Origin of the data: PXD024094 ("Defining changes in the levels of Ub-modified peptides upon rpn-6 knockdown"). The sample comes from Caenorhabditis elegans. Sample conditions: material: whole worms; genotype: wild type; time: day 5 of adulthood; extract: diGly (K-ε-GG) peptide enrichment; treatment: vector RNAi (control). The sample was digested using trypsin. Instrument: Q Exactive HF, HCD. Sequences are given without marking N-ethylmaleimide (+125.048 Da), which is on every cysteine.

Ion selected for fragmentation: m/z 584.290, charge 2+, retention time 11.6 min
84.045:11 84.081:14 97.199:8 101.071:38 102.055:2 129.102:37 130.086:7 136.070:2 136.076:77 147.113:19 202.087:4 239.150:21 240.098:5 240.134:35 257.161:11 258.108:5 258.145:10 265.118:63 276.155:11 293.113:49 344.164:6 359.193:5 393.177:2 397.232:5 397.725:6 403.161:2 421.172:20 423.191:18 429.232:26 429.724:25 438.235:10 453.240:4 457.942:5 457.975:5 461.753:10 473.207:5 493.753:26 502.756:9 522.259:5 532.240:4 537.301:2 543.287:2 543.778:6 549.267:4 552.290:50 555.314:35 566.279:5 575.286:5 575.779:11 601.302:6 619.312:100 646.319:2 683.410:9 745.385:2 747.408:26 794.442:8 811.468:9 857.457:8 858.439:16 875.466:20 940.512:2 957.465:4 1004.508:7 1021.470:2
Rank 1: YEQKPVM[+15.9949]EK
Confidence: 99%
Modified residues: oxidation on M7
Formula: C51H82N12O17S
Theoretical neutral mass: 1166.5642 Da
Intensity explained: 87%
Bonds covered: 8 of 8
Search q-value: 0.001
Protein: Vitellogenin-6 (vit-6, P18948)
Species: Caenorhabditis elegans
Neutral mass: 1166.565 Da
Explained peaks: 84.045 (immonium E-H2O), 84.081 (immonium K-NH3), 101.071 (immonium Q), 102.055 (immonium E), 129.102 (y_1-H2O), 130.086 (y_1-NH3), 136.076 (immonium Y), 147.113 (y_1), 240.098 (int EQ-H2O), 257.161 (int QK), 258.108 (int EQ), 258.145 (y_2-H2O), 265.118 (a_2), 276.155 (y_2), 293.113 (b_2), 344.164 (int PVM[+15.9949]), 359.193 (y_3-CH4SO), 393.177 (a_3), 403.161 (b_3-H2O), 421.172 (b_3), 423.191 (y_3), 429.232 (y_7-H2O^2), 429.724 (y_7-NH3^2), 438.235 (y_7^2), 473.207 (int PVM[+15.9949]E), 493.753 (y_8-H2O^2), 502.756 (y_8^2), 522.259 (y_4), 532.240 (b_4-NH3), 549.267 (b_4), 552.290 (precursor-CH4SO^2), 555.314 (y_5-CH4SO), 575.286 (precursor-H2O^2), 575.779 (precursor-NH3^2), 601.302 (y_5-H2O), 619.312 (y_5), 646.319 (b_5), 683.410 (y_6-CH4SO), 745.385 (b_6), 747.408 (y_6), 811.468 (y_7-CH4SO), 857.457 (y_7-H2O), 858.439 (y_7-NH3), 875.466 (y_7), 940.512 (y_8-CH4SO), 957.465 (b_8-CH4SO), 1004.508 (y_8), 1021.470 (b_8)